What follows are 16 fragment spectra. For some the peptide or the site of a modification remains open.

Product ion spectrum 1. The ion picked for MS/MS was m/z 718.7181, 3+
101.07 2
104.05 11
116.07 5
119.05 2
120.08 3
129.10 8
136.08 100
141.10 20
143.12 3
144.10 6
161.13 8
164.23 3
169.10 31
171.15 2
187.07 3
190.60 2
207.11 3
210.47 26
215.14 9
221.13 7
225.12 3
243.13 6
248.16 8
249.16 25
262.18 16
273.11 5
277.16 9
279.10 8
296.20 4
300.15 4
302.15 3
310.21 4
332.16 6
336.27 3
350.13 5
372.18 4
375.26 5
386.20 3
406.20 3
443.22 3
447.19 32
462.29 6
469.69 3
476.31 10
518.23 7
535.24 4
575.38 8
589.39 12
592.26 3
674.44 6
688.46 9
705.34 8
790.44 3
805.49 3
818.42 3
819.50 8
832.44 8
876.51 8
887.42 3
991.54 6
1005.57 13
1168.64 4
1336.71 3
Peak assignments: none made
Peptide: none found

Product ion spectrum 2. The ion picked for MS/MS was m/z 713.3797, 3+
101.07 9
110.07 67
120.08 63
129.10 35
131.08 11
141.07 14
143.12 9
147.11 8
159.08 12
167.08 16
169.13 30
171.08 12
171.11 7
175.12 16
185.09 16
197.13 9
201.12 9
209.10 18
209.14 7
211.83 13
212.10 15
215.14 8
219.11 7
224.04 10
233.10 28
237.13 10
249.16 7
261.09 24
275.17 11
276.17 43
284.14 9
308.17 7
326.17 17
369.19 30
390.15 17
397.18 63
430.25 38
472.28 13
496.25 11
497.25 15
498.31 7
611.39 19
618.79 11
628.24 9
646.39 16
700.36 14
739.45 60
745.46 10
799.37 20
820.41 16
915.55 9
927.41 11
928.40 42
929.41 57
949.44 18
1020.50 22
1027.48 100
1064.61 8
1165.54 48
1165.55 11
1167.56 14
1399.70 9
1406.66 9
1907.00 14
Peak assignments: [(110.07, "imm(H)"), (120.08, "imm(F)"), (129.10, "y1-H2O"), (646.39, "y5"), (212.10, "b3-H2O"), (1907.00, "y16"), (141.07, "b2-H2O"), (159.08, "b2"), (131.08, "a2"), (745.46, "y6"), (915.55, "y8"), (147.11, "y1")]
Peptide: GTATFSFHKDEGIVTLERK picked at isotope +2 (confidence 75%)

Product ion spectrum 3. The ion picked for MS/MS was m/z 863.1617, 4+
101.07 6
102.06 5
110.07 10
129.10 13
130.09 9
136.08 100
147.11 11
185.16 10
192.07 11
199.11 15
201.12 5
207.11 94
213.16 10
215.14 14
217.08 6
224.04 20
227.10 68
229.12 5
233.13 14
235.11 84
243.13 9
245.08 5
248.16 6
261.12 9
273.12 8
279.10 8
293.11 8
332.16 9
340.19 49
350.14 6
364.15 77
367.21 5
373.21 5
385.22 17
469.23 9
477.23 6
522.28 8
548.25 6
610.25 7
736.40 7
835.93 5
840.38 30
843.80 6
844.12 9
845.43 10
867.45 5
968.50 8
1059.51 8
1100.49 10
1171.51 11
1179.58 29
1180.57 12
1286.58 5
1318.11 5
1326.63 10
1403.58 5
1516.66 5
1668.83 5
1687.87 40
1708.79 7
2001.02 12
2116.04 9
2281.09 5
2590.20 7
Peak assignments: [(136.08, "imm(Y)"), (207.11, "a2"), (235.11, "b2"), (364.15, "b3"), (227.10, "internal EP"), (340.19, "internal ELP"), (1687.87, "y14"), (840.38, "b7"), (385.22, "y3"), (199.11, "internal EP-CO"), (233.13, "internal PY-CO"), (215.14, "internal TI"), (129.10, "y1-H2O"), (2001.02, "y17"), (147.11, "y1"), (1171.51, "b10"), (1100.49, "b9"), (110.07, "imm(H)"), (2116.04, "y18"), (243.13, "internal EL"), (130.09, "y1-NH3"), (261.12, "internal PY"), (332.16, "internal PYA"), (293.11, "internal YE"), (279.10, "internal YD"), (522.28, "y4"), (968.50, "y8"), (610.25, "internal PYAYD"), (736.40, "y6"), (477.23, "b4"), (248.16, "y2"), (350.14, "internal AYD"), (201.12, "internal ID-CO"), (867.45, "y7"), (835.93, "y14-NH3²⁺"), (102.06, "imm(E)"), (367.21, "y3-H2O"), (229.12, "internal ID")]
Peptide: AYELPELPYAYDALEPHIDKETMTIHHTK plus an aluminium ion in place of three protons (+23.958 Da), site not determined (confidence 90%)
Source protein: Superoxide dismutase [Mn] (sodA, P54375) | Protein positions: 2-30

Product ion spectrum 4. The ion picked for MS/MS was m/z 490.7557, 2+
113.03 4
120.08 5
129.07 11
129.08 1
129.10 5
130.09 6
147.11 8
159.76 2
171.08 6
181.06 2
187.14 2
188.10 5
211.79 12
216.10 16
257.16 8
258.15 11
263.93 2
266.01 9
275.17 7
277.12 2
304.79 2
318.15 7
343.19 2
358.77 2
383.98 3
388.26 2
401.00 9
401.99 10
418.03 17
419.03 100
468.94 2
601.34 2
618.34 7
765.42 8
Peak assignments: [(216.10, "b2"), (258.15, "y2-NH3"), (765.42, "y6"), (257.16, "y2-H2O"), (147.11, "y1"), (275.17, "y2"), (618.34, "y5"), (130.09, "y1-NH3"), (129.10, "y1-H2O"), (120.08, "imm(F)"), (188.10, "a2"), (388.26, "y3")]
Peptide: TNFETIQK (confidence 99%)
Elemental formula: C43H69N11O15 | Explained intensity: 30% | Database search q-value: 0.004 | Source protein: Small ribosomal subunit protein uS2 (rpsB, P21464) | Protein positions: 102-109 | Order taken from the database: T1-N2, E4-T5

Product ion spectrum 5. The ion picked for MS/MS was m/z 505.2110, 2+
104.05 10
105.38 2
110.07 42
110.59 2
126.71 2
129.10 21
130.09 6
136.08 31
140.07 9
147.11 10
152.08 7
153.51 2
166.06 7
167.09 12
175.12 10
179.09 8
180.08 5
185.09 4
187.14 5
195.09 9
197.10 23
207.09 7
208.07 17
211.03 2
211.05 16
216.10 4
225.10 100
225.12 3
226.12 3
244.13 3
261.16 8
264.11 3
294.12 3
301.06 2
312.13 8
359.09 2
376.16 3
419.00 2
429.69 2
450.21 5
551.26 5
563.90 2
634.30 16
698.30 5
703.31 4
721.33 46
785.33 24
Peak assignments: [(225.10, "b2"), (721.33, "y6-CH4SO"), (110.07, "imm(H)"), (785.33, "y6"), (197.10, "a2"), (104.05, "imm(M)"), (175.12, "y1"), (312.13, "b3"), (207.09, "b2-H2O"), (698.30, "y5"), (551.26, "y4"), (450.21, "y3"), (376.16, "y2-NH3"), (294.12, "b3-H2O")]
Peptide: SHSM[+15.9949]TGW[+31.9898]R (confidence 90%)
Elemental formula: C40H60N14O15S | Explained intensity: 56% | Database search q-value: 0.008 | Order taken from the database: S1-H2, G6-W7

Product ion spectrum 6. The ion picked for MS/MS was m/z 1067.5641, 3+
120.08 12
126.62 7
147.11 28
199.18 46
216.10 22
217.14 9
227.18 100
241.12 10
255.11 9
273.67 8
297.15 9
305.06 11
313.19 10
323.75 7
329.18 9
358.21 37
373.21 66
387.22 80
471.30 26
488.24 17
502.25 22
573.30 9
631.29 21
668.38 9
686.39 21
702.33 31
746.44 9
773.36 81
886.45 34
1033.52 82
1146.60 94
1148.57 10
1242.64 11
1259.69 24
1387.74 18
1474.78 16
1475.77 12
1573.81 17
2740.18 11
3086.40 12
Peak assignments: [(227.18, "b2"), (1146.60, "y10"), (1033.52, "y9"), (773.36, "y7"), (387.22, "y3"), (199.18, "a2"), (358.21, "b3"), (886.45, "y8"), (702.33, "y6"), (147.11, "y1"), (471.30, "b4"), (1259.69, "y11"), (502.25, "y4"), (216.10, "internal SQ"), (631.29, "y5"), (686.39, "b7"), (1387.74, "y12"), (1474.78, "y13"), (120.08, "imm(F)"), (1242.64, "b12"), (241.12, "internal PE[+14.0157]"), (668.38, "b7-H2O")]
Peptide: IIMLGSAIDDNVANSIVSQLLFLAAEDPE[+14.0157]K (confidence 50%) or IIMLGSAIDDNVANSIVSQLLFLAAE[+14.0157]DPEK (confidence 25%) or IIMLGSAIDDNVANSIVSQLLFLAAED[+14.0157]PEK (confidence 15%)
Positional isomers that this scan does not fully resolve.
Source protein: ATP-dependent Clp protease proteolytic subunit (clpP, P80244) | Protein positions: 29-58

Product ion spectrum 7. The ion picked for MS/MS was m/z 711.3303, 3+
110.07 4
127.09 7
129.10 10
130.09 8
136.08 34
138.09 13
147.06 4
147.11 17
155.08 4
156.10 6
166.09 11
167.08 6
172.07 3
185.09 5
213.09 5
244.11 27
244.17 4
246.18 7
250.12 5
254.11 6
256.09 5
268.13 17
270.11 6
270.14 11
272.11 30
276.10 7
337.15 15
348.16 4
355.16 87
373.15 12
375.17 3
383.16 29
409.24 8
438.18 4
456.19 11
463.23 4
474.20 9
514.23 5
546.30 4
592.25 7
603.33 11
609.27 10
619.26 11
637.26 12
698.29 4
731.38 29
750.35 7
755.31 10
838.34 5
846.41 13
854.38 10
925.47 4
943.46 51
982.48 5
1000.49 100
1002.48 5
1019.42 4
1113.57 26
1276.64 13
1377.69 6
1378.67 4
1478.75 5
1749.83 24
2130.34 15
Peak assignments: [(1000.49, "y10"), (355.16, "a4"), (943.46, "y9"), (136.08, "imm(Y)"), (272.11, "internal PC[+71.0371]"), (731.38, "y7"), (383.16, "b4"), (244.11, "internal PC[+71.0371]-CO"), (1113.57, "y11"), (1749.83, "y16"), (147.11, "y1"), (846.41, "y8"), (1276.64, "y12"), (373.15, "internal PC[+71.0371]T"), (637.26, "internal PC[+71.0371]TTY"), (603.33, "y5"), (755.31, "b7"), (129.10, "y1-H2O"), (474.20, "internal PC[+71.0371]TT"), (409.24, "y3"), (130.09, "y1-NH3"), (750.35, "internal PC[+71.0371]TTYI"), (127.09, "internal GP-CO"), (276.10, "internal C[+71.0371]T"), (246.18, "y2"), (270.11, "internal GPD"), (254.11, "b3"), (1377.69, "y13"), (185.09, "internal PD-CO"), (838.34, "b8-H2O"), (213.09, "internal PD"), (982.48, "y10-H2O"), (1019.42, "b9"), (155.08, "internal GP"), (110.07, "imm(H)"), (546.30, "y4"), (463.23, "y9-H2O²⁺")]
Peptide: VD[-18.0106]GEPC[+71.0371]TTYIGPDGAGHYVK (confidence 35%)

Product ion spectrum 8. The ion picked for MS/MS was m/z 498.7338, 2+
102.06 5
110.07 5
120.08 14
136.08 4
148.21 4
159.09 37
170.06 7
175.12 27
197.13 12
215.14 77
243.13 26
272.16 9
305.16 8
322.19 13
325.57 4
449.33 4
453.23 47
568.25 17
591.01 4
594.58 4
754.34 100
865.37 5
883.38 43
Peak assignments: [(754.34, "y5"), (215.14, "a2"), (453.23, "y3"), (883.38, "y6"), (159.09, "imm(W)"), (175.12, "y1"), (243.13, "b2"), (568.25, "y4"), (120.08, "imm(F)"), (322.19, "y2"), (305.16, "y2-NH3"), (102.06, "imm(E)"), (865.37, "y6-H2O")]
Peptide: IEWDMFR (confidence 99%)
Elemental formula: C46H65N11O12S | Explained intensity: 88% | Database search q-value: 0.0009 | Source protein: Glutamine synthetase (glnA, P12425) | Protein positions: 423-429 | Order taken from the database: none

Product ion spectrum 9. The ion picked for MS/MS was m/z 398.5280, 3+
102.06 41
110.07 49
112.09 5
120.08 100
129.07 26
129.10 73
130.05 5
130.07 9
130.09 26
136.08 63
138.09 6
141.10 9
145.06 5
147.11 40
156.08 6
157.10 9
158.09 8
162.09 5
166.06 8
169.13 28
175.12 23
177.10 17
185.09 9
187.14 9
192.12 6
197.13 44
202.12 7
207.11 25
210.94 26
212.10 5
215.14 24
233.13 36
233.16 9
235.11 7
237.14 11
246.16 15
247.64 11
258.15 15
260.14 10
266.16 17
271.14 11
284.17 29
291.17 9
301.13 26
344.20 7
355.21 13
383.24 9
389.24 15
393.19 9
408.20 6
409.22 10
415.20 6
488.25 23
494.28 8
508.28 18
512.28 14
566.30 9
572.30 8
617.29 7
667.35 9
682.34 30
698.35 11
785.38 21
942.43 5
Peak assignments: [(120.08, "imm(F)"), (129.10, "y1-H2O"), (110.07, "imm(H)"), (197.13, "b2-CH4SO"), (102.06, "imm(E)"), (147.11, "y1"), (233.13, "a2"), (284.17, "y2"), (130.09, "y1-NH3"), (488.25, "b5-CH4SO"), (785.38, "y7"), (266.16, "y2-H2O"), (512.28, "y4"), (698.35, "y6"), (247.64, "y4-H2O²⁺"), (393.19, "y7²⁺"), (383.24, "y3"), (344.20, "b3-CH4SO"), (617.29, "b6-CH4SO"), (408.20, "b3"), (192.12, "y3²⁺")]
Peptide: M[+15.9949]LFSGEEVHK picked at isotope +1 (confidence 99%)
Elemental formula: C52H81N13O17S | Explained intensity: 50% | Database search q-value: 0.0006 | Source protein: Uncharacterized ABC transporter ATP-binding protein YkpA (ykpA, O31716) | Protein positions: 426-435 | Order taken from the database: M1-F3, G5-E6

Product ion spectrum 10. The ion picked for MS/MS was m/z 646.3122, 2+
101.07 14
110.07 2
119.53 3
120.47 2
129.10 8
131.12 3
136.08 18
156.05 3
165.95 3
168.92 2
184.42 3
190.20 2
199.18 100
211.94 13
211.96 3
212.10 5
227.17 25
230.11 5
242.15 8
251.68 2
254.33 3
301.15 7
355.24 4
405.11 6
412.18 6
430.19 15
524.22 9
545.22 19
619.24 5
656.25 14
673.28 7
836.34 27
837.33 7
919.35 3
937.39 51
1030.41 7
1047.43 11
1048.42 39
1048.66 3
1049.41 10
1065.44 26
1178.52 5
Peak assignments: [(199.18, "a2"), (937.39, "y8"), (1048.42, "y9-NH3"), (836.34, "y7"), (1065.44, "y9"), (227.17, "b2"), (545.22, "y5"), (136.08, "imm(Y)"), (430.19, "y4"), (101.07, "imm(Q)"), (656.25, "y6-NH3"), (1047.43, "y9-H2O"), (524.22, "y9-H2O²⁺"), (242.15, "internal IQ"), (129.10, "y1-H2O"), (673.28, "y6"), (301.15, "y3"), (412.18, "y4-H2O"), (230.11, "internal QT"), (212.10, "internal QT-H2O"), (1178.52, "y10"), (355.24, "b3")]
Peptide: IIQTYQDEN[-17.0265]GK (confidence 75%)

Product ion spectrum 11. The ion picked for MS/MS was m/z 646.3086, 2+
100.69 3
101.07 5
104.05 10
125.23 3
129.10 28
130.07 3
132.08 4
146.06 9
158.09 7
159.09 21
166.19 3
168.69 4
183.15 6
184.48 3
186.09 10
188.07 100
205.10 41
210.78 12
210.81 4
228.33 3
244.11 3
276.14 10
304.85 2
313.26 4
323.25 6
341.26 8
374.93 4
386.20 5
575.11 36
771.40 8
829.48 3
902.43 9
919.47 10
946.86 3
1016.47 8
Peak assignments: [(205.10, "y1"), (159.09, "imm(W)"), (276.14, "y2"), (104.05, "imm(M)"), (902.43, "b9"), (771.40, "b8"), (1016.47, "b10"), (341.26, "b3"), (323.25, "b3-H2O"), (386.20, "b8²⁺"), (313.26, "a3")]
Peptide: KIVSDGNGMNAW (confidence 90%)
Elemental formula: C55H86N16O18S | Explained intensity: 32% | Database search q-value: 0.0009 | Source protein: Lysozyme C (LYZ, P00698) | Protein positions: 115-126 | Order taken from the database: K1-V3, S4-G8

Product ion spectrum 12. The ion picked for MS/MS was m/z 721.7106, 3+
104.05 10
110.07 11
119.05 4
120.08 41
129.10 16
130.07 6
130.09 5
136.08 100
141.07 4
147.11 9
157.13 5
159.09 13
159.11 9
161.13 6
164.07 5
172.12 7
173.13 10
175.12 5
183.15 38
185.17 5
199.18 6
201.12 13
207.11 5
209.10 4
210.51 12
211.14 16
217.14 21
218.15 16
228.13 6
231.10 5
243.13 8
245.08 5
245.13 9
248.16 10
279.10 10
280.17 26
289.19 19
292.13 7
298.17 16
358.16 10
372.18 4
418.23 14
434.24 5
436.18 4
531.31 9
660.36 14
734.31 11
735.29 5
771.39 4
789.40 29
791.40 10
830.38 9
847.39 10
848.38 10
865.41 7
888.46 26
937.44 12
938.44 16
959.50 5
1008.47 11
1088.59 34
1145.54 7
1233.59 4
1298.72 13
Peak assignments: none made
Peptide: no reliable match

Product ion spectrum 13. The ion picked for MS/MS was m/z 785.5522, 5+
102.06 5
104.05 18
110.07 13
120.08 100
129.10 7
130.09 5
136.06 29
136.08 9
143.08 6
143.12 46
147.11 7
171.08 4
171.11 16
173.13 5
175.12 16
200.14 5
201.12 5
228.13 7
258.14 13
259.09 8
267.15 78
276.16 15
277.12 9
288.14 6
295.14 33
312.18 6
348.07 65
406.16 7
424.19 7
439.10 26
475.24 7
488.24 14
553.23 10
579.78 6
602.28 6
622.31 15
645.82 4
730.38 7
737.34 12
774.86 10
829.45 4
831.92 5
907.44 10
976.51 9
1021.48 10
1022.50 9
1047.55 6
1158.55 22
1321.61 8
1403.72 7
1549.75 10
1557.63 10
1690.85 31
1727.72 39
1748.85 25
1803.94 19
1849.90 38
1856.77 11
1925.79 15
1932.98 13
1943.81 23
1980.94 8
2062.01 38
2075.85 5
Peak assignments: [(120.08, "imm(F)"), (143.12, "a2"), (1727.72, "b17"), (1849.90, "y15"), (1748.85, "y14"), (1943.81, "b19"), (1158.55, "y9"), (104.05, "imm(M)"), (175.12, "y1"), (171.11, "b2"), (1925.79, "b19-H2O"), (622.31, "y4"), (258.14, "b3"), (110.07, "imm(H)"), (737.34, "y5"), (1856.77, "b18"), (1021.48, "y8"), (774.86, "y12²⁺"), (907.44, "y7"), (136.08, "imm(Y)"), (1980.94, "y16"), (1321.61, "y10"), (228.13, "internal LN"), (475.24, "y3"), (579.78, "y9²⁺"), (312.18, "y2"), (173.13, "internal LS-CO"), (102.06, "imm(E)"), (200.14, "internal LN-CO"), (201.12, "internal LS")]
Peptide: GLSTADVSPNGIMSPFDESMTSLNLYHNGIDFYHR with a calcium ion in place of two protons (+37.947 Da) (unlocalised) (confidence 90%)
Source protein: Aryl-phospho-beta-D-glucosidase BglH (bglH, P40740) | Protein positions: 33-67

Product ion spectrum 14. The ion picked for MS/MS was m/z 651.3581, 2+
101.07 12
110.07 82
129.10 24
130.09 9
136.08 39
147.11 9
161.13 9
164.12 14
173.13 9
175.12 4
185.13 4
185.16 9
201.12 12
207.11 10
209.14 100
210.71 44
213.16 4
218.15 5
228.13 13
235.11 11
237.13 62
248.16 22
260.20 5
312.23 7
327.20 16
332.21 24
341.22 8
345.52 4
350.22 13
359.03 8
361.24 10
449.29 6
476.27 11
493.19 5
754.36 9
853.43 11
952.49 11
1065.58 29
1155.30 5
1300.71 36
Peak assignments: none made
Peptide: unidentified

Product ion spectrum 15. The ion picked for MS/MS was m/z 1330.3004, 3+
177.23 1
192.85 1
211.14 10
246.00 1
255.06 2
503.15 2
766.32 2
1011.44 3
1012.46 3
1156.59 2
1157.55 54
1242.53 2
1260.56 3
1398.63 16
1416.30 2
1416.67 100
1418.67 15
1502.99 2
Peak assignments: [(1157.55, "b12")]
Peptide: NGGSDGLQDVTIMNQDQEQIIFAFPPVLGYGLM[+15.9949]YQN (confidence 25%)

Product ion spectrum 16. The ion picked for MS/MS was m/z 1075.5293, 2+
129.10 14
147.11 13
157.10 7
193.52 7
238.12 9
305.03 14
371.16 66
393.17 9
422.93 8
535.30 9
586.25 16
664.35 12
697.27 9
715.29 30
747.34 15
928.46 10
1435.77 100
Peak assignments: [(1435.77, "y13"), (371.16, "b4"), (715.29, "b8"), (586.25, "b7"), (129.10, "y1-H2O"), (147.11, "y1"), (664.35, "y6"), (535.30, "y5"), (238.12, "b3-H2O"), (697.27, "b8-H2O"), (157.10, "a2")]
Peptide: PSADSGAEPYGDLIIETSSLK (confidence 90%)
Elemental formula: C93H148N22O36 | Explained intensity: 82% | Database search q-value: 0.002 | Source protein: 3-phosphoshikimate 1-carboxyvinyltransferase (aroA, P20691) | Protein positions: 278-298 | Order taken from the database: P1-D4, S5-A7, P9-I15, T17-L20

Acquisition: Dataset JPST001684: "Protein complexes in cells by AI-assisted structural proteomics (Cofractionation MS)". Origin (species): Bacillus subtilis subsp. subtilis str. 168. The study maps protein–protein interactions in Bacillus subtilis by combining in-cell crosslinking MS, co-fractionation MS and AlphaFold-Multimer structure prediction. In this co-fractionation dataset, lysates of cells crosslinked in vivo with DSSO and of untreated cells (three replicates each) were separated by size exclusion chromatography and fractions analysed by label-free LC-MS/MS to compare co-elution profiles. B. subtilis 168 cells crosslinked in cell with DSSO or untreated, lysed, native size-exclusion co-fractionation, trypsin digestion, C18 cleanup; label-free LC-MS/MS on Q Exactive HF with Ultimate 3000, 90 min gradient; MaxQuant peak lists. The proteins were cleaved with trypsin.